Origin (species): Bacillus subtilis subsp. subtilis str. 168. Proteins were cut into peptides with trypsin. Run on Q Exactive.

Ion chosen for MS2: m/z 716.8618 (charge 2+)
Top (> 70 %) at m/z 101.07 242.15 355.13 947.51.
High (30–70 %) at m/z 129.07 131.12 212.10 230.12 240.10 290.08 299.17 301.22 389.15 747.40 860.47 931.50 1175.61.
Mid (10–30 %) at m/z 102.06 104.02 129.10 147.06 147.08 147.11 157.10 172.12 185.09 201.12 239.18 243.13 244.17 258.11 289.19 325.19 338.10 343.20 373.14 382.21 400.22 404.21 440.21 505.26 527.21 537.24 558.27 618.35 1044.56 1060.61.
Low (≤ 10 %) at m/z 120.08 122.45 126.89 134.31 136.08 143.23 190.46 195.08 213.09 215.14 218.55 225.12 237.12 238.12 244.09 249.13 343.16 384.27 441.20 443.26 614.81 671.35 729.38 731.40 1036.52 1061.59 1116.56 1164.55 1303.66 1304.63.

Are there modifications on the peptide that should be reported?
No modification to report.

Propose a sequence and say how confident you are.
{"EQDLSIELTDAAK": "99%"}

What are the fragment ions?
101.07: imm Q | 102.06: a1 | 129.10: y1-H2O | 147.11: y1 | 201.12: y2-NH3 | 230.12: a2 | 240.10: b2-H2O | 258.11: b2 | 289.19: y3 | 355.13: b3-H2O | 373.14: b3 | 404.21: y4 | 505.26: y5 | 618.35: y6 | 729.38: y7-H2O | 747.40: y7 | 860.47: y8 | 947.51: y9 | 1060.61: y10 | 1175.61: y11 | 1303.66: y12